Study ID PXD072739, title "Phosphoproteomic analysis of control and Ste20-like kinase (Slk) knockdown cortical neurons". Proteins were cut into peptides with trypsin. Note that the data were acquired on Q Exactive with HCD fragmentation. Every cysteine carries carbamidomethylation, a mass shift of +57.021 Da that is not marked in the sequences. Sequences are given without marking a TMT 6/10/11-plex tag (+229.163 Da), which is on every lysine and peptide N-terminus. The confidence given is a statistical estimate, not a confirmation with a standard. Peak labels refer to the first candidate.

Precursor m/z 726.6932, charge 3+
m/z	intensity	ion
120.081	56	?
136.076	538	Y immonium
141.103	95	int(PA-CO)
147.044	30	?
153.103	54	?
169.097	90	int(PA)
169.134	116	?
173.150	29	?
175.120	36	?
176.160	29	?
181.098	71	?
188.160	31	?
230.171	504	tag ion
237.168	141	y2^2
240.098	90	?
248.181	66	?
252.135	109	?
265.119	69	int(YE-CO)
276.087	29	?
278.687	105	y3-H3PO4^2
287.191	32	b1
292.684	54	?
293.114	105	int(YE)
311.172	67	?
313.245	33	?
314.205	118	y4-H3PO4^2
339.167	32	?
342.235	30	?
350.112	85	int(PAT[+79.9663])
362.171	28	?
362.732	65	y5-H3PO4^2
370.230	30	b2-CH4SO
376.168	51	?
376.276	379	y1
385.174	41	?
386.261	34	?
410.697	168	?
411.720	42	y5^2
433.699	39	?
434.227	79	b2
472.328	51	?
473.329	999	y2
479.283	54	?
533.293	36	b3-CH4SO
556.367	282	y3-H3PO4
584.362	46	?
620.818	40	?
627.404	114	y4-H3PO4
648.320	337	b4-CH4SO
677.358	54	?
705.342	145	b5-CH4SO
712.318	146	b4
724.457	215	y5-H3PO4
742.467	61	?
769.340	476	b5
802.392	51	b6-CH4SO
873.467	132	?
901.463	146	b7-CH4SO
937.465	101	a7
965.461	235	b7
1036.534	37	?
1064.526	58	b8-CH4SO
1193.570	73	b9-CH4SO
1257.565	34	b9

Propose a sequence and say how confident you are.
GM[+15.9949]YDGPVYEVPAT[+79.9663]PK
Estimated probability: 99%

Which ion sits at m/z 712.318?
For m/z 712.318, the assignment is b4: the first 4 residues (GMYD), charge 1+.

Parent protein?
Dihydropyrimidinase-related protein 1 (Crmp1, P97427), residues 497 to 511.

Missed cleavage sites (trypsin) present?
The peptide contains none.